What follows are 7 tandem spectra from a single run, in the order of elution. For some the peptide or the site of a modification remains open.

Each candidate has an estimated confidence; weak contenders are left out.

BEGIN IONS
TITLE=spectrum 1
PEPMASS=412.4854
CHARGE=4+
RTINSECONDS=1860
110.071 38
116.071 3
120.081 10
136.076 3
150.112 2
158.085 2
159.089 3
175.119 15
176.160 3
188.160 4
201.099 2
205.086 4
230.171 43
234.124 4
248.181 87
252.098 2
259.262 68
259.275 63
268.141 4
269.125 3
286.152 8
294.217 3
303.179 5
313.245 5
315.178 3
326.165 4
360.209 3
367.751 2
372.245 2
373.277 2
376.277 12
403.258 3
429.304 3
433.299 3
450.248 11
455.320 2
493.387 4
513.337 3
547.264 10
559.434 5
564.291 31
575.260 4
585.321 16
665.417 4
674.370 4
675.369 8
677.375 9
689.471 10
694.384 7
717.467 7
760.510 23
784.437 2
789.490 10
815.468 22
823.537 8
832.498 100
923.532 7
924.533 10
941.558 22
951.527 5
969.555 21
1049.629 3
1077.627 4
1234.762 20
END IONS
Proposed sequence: not identified

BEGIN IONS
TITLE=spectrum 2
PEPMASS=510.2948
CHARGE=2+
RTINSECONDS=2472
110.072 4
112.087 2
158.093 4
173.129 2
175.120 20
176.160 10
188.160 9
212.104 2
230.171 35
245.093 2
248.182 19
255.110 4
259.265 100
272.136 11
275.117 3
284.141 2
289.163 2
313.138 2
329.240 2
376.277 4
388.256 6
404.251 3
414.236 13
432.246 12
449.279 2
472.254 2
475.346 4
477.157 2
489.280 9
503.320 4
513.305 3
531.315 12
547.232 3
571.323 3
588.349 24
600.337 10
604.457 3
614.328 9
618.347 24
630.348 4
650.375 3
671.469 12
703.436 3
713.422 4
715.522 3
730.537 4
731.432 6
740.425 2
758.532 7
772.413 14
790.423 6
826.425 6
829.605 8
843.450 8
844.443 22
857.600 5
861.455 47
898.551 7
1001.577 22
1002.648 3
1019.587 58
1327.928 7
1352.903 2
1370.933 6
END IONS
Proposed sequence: (+229.16)-VAM(+15.99)AINR, probability 55%
Peak labels: 112.087 = Imm-R-17; 158.093 = y_1-17; 175.120 = y_1; 230.171 = whole tag; 272.136 = y_2-17; 289.163 = y_2; 329.240 = b_1; 600.337 = b_4-18; 618.347 = b_4; 703.436 = a_5; 713.422 = b_5-18; 731.432 = b_5; 1019.587 = precursor

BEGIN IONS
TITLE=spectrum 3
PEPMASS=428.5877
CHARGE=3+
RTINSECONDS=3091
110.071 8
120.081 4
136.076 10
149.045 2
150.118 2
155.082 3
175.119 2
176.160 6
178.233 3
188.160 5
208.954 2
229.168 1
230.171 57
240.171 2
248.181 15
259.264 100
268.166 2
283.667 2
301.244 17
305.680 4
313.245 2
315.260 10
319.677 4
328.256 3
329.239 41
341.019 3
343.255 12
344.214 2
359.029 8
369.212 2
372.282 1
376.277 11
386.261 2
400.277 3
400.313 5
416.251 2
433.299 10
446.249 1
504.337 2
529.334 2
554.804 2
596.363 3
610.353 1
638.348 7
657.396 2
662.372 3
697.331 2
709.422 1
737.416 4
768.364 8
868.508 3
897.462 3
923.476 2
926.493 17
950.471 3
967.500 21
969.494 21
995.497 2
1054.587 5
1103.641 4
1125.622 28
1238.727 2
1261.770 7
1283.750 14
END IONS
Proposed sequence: not identified

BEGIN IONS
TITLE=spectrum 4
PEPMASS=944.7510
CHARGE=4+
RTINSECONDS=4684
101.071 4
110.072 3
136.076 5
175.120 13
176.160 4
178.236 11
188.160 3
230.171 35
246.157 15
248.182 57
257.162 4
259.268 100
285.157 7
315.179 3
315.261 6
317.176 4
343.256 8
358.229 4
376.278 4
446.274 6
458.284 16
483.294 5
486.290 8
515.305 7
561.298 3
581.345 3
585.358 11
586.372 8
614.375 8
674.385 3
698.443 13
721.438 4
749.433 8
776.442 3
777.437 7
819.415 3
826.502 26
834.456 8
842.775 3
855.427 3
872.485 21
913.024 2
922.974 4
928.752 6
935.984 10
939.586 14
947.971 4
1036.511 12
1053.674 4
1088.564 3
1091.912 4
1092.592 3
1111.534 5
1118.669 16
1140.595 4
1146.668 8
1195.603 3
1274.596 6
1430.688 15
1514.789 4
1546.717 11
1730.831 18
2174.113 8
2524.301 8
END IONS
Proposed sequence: unassigned

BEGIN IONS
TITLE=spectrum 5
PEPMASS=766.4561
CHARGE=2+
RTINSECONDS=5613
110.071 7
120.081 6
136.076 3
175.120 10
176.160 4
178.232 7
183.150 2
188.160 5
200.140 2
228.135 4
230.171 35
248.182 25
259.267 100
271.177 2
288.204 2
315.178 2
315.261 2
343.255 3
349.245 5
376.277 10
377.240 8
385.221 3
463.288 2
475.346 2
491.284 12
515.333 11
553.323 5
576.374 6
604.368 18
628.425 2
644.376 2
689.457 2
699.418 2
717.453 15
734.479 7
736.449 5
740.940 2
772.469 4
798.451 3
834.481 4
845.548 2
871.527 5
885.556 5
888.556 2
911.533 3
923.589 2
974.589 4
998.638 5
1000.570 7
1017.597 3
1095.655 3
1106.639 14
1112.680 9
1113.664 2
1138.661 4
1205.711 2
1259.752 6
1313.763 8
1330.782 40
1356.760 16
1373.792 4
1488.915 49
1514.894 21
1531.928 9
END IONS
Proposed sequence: no confident match

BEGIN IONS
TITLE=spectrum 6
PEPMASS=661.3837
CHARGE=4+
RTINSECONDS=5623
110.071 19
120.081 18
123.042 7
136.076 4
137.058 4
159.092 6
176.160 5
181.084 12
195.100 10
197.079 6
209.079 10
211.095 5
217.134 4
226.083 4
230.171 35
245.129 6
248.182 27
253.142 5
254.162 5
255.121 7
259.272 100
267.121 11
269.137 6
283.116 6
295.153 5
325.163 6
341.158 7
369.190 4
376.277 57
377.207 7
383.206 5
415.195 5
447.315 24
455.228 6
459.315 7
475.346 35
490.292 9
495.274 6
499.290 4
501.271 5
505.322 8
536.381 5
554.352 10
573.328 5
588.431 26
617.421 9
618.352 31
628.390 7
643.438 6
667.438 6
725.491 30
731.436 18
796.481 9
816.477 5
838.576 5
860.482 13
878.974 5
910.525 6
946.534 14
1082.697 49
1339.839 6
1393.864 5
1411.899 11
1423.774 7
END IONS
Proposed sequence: none found

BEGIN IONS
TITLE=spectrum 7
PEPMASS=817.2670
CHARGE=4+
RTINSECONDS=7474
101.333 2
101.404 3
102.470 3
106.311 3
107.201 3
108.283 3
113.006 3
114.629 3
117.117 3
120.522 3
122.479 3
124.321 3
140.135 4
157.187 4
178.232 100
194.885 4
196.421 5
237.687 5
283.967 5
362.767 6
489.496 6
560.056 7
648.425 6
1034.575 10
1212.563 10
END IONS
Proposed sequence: unassigned

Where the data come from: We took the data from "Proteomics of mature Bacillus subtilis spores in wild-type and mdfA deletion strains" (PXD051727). Sample origin: Bacillus subtilis PY79. Spores lysed in 8 M urea, reduced with TCEP, alkylated with chloroacetamide, digested with LysC and trypsin, C18 desalted, TMT10plex labelled, high-pH reversed-phase fractionated into 8 fractions; nano-UPLC C18 with Orbitrap Fusion Lumos HCD data-dependent acquisition. Experimental condition: strain: PY79; material: mature spores; extract: high pH reversed-phase peptide fraction; fraction: 7. For digestion, trypsin was used.